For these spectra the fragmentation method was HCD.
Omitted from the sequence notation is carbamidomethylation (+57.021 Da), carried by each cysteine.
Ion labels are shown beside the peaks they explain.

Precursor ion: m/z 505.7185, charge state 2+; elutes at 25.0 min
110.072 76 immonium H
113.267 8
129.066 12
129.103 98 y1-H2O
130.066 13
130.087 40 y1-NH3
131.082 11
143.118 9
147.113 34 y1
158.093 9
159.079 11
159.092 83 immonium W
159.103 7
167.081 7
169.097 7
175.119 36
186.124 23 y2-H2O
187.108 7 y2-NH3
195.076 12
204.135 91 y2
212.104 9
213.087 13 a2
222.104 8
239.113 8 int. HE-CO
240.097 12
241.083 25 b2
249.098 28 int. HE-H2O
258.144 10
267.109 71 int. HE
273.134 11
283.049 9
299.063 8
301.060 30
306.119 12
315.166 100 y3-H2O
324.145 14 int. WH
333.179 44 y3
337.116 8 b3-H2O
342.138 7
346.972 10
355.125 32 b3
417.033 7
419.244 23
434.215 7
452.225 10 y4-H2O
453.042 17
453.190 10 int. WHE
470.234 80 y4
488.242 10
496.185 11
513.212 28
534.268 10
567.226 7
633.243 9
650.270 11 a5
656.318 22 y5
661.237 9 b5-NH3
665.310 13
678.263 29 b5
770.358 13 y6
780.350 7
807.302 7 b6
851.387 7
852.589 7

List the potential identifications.
[Gln->pyro-Glu]-QENWHEGK
Est. probability: 0.99